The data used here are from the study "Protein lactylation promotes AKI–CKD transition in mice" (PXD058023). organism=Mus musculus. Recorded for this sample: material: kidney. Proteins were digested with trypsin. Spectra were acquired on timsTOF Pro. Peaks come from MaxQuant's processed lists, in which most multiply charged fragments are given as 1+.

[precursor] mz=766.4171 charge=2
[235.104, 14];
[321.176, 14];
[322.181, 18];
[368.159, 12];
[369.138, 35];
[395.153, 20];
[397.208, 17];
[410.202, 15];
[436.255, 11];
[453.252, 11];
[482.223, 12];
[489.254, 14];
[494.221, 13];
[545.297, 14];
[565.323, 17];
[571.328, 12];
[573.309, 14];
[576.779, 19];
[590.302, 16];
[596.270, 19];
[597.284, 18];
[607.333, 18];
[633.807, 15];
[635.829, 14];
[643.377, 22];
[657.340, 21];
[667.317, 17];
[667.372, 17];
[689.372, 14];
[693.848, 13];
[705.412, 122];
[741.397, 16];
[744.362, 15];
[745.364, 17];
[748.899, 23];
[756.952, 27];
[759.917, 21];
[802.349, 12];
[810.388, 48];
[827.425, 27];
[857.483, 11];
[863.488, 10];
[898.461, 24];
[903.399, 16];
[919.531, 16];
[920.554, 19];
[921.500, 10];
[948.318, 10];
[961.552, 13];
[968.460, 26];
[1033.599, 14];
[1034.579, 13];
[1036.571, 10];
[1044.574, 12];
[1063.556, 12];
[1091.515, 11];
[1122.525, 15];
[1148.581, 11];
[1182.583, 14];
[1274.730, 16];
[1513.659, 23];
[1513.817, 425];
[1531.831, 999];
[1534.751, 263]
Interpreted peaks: 321.176 y_3 | 368.159 b_3-18 | 369.138 b_3-17 | 482.223 b_4-17 | 565.323 y_10-17^2+ | 596.270 b_5-17 | 705.412 y_7 | 827.425 b_6 | 898.461 b_7 | 968.460 b_8-17 | 1274.730 y_11 | 1531.831 precursor
Plausible peptides:
1. QEQLNK[+86.0368]ASLLSSK, 40%
2. another sequence or form, 60%
Precursor neutral mass: 1530.820 Da